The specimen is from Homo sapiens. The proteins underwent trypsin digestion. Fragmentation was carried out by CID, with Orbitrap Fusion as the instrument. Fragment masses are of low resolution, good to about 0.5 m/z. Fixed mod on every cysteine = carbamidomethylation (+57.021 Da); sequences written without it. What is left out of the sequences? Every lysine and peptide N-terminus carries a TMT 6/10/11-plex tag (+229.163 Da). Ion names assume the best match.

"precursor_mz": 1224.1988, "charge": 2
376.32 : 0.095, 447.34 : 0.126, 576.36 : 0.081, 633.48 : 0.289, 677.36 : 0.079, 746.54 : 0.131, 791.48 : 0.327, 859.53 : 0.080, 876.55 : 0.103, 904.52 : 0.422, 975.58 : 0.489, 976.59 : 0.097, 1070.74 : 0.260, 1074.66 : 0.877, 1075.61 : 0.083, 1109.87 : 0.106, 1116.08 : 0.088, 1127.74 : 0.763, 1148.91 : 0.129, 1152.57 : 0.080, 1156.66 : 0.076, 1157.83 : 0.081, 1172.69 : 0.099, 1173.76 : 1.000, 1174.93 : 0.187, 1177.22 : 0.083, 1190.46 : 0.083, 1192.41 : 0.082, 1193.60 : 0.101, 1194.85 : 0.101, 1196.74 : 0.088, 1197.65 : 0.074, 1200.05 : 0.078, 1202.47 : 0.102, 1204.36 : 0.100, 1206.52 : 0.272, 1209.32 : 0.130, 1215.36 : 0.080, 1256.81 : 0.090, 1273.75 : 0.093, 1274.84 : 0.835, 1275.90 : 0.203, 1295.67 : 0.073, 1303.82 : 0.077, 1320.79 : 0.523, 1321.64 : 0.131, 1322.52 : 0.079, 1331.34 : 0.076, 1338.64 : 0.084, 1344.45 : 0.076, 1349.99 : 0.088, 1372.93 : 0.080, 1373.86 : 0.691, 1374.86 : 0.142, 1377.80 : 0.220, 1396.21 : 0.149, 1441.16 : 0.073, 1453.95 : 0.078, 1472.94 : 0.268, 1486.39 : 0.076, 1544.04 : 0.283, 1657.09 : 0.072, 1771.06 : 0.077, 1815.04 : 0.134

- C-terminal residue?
  Lysine, K.

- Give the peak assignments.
  m/z 376.32: y(1)+
m/z 447.34: y(2)+
m/z 633.48: y(3)+
m/z 746.54: y(4)+
m/z 859.53: y(5)+
m/z 1070.74: y(7)+
m/z 1127.74: y(8)+
m/z 1274.84: y(9)+
m/z 1373.86: y(10)+
m/z 1472.94: y(11)+
m/z 1544.04: y(12)+
m/z 1657.09: y(13)+
m/z 1771.06: y(14)+
m/z 576.36: b(3)+
m/z 677.36: b(4)+
m/z 791.48: b(5)+
m/z 904.52: b(6)+
m/z 975.58: b(7)+
m/z 1074.66: b(8)+
m/z 1173.76: b(9)+
m/z 1320.79: b(10)+
m/z 1377.80: b(11)+
m/z 1815.04: b(15)+
m/z 1256.81: y(9)-H2O+
m/z 1156.66: b(9)-NH3+
m/z 1303.82: b(10)-NH3+
m/z 876.55: a(6)+
m/z 1215.36: prec-H2O++
m/z 976.59: b(7)+ isotope
m/z 1075.61: b(8)+ isotope
m/z 1174.93: b(9)+ isotope
m/z 1275.90: y(9)+ isotope
m/z 1321.64: b(10)+ isotope
m/z 1374.86: y(10)+ isotope

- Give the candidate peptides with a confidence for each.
  MTNTNLAVVFGPNLLWAK [firm]

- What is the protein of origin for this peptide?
  Rho GTPase-activating protein 1 (ARHGAP1, Q07960), residues 387 to 404.

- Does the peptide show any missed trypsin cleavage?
  Missed cleavages: none.